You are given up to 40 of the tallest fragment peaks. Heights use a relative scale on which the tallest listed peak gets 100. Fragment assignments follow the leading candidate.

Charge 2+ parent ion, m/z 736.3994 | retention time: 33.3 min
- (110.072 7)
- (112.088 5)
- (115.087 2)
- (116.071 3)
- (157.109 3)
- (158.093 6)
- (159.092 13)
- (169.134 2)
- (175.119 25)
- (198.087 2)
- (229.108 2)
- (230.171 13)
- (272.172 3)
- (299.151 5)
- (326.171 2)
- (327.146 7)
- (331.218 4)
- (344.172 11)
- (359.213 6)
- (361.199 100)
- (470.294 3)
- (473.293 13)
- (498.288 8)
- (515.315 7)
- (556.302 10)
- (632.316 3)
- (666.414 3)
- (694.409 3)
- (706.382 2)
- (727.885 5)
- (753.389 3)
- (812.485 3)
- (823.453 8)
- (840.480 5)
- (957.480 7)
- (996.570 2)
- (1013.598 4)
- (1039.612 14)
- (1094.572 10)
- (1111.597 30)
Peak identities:
- y1+, 175.119
- y2+, 361.199
- y5+, 632.316
- y8+, 957.480
- b1+, 359.213
- b2+, 515.315
- b5+, 840.480
- b7+, 996.570
- b8+, 1111.597
- b8++, 556.302
- y1-H2O+, 157.109
- y1-NH3+, 158.093
- y2-NH3+, 344.172
- b2-NH3+, 498.288
- b4-NH3+, 694.409
- b5-NH3+, 823.453
- b8-NH3+, 1094.572
- a1+, 331.218
- a5+, 812.485
- precursor-NH3++, 727.885
- internal PVE, 326.171
- imm. R-NH3, 112.088
- imm. W, 159.092
- cleaved tag, 230.171
Sequence: [TMT6plex]-ERPVEVGDWR
How sure: almost certain
Mods: a TMT 6/10/11-plex tag on the N-terminus | Explained intensity: 79% | Source protein: Troponin I, slow skeletal muscle (Tnni1, Q9WUZ5) | Location: 153-162 | Observed mass: 1470.784 Da | Order not fixed by the main ion series: P3-E5, V6-G7

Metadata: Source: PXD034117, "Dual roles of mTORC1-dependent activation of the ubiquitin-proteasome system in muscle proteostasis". Species sampled: Mus musculus. Sample details: material: skeletal muscle. Peptides were generated by digestion with trypsin. Measured on Q Exactive HF.